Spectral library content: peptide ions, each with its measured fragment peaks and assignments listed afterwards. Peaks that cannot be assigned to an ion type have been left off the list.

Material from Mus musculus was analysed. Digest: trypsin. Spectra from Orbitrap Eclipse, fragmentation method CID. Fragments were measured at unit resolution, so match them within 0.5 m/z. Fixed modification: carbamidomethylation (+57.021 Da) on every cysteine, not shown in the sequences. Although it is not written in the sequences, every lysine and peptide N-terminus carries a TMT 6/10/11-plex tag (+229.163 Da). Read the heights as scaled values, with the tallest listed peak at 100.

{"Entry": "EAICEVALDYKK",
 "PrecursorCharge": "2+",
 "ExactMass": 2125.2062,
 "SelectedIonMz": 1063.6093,
 "msms": [[376.00, 5, "y1"], [430.03, 11, "b2"], [515.24, 5, "a3"], [543.42, 9, "b3"], [703.30, 10, "b4"], [733.51, 13, "y2"], [792.19, 5, "y9++"], [804.25, 7, "a5"], [832.33, 27, "b5"], [884.52, 18, "y11++"], [896.46, 100, "y3"], [897.45, 7, "y3 M+1"], [903.24, 6, "a6"], [931.33, 30, "b6"], [1002.30, 24, "b7"], [1011.45, 38, "y4"], [1115.43, 16, "b8"], [1124.72, 21, "y5"], [1195.55, 37, "y6"], [1230.58, 81, "b9"], [1231.61, 6, "b9 M+1"], [1294.72, 15, "y7"], [1393.61, 9, "b10"], [1423.85, 8, "y8"], [1583.70, 31, "y9"], [1696.69, 6, "y10"], [1750.83, 8, "b11"], [1767.78, 11, "y11"]]}
ID confidence: very high

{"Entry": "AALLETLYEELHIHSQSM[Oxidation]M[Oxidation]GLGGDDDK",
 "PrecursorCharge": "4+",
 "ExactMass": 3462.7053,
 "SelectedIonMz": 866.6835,
 "msms": [[376.27, 14, "y1"], [491.35, 11, "y2"], [606.24, 14, "y3"], [721.29, 14, "y4"], [778.28, 26, "y5"], [806.89, 28, "b12++"], [818.35, 44, "y6-NH3"], [835.33, 100, "y6"], [836.42, 24, "y6 M+1"], [839.53, 74, "b20+++"], [926.87, 12, "y15++"], [932.29, 37, "b14++"], [953.76, 39, "b24+++"], [1005.52, 20, "y8"], [1039.73, 11, "b16++"], [1083.20, 17, "b17++"], [1157.01, 10, "b18++"]]}
ID confidence: very high

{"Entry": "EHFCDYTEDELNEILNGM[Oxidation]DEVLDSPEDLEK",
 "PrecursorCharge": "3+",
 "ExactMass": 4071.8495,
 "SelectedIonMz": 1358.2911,
 "msms": [[618.33, 28, "y3"], [892.24, 30, "b12++"], [918.25, 29, "b5"], [919.24, 18, "b5 M+1"], [959.47, 78, "y6"], [960.51, 50, "y6 M+1"], [1013.30, 57, "b14++"], [1046.45, 100, "y7"], [1047.44, 83, "y7 M+1"], [1069.89, 45, "b15++"], [1081.45, 21, "y17++ or b6"], [1126.60, 26, "b16++"], [1161.41, 70, "y8"], [1162.47, 53, "y8 M+1"], [1228.73, 18, "b18++"], [1274.55, 67, "y9"], [1286.25, 22, "b19++"], [1373.67, 18, "y10"], [1426.35, 30, "b9"], [1427.42, 23, "b9 M+1"], [1502.65, 18, "y11"], [1821.61, 21, "y14"], [1822.72, 29, "y14 M+1"]]}
ID confidence: very high